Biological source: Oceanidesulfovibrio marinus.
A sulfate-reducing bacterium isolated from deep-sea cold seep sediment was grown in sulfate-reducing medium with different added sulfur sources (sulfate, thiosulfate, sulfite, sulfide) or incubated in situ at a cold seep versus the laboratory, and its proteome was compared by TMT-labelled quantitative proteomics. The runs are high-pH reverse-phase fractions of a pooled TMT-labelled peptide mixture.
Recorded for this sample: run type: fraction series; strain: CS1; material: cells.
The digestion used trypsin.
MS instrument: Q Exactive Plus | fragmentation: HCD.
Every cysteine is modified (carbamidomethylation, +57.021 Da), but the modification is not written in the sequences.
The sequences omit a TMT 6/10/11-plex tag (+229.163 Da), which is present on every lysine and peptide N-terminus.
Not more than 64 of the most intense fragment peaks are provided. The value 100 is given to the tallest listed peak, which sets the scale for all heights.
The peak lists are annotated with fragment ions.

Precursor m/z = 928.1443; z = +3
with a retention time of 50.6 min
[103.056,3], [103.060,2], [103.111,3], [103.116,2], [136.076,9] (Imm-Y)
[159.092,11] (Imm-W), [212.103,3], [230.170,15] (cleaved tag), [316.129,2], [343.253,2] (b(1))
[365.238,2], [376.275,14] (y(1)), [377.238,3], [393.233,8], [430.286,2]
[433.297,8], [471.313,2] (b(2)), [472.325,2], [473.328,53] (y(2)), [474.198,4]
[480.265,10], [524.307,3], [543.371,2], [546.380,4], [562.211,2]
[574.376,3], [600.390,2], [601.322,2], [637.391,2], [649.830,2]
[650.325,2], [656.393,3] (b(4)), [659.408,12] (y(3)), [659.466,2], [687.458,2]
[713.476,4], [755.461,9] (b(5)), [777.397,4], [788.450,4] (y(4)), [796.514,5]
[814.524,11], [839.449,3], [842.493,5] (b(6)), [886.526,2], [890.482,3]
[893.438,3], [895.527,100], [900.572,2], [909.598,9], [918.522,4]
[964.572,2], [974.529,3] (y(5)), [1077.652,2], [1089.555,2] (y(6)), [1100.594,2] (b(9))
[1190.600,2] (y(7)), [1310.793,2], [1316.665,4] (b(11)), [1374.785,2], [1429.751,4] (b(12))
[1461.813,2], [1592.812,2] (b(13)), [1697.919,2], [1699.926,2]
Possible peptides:
#1 LQANVSSGNTDLYTDWEWPK (0.99)
PTMs: only the fixed ones; Calculated mass: 2781.4016 Da; Matched intensity: 39%; Backbone bonds with an ion: 15 of 19; Source protein: Periplasmic [NiFe] hydrogenase large subunit (DQK91_07035, A0A6P1ZIP9); Protein positions: 435-454; Measured neutral mass: 2781.411 Da; Residues whose order the peaks leave open: A3-N4, S7-N9, T10-D11
Probable co-eluting peptide: YSPAEISAM[+15.9949]ILGK [z=2] - 433.297: y(2), 480.265: b(2), 546.380: y(3), 659.466: y(4), 777.397: b(5), 890.482: b(6), 964.572: y(7), 1077.652: y(8), 1374.785: y(11), 1461.813: y(12)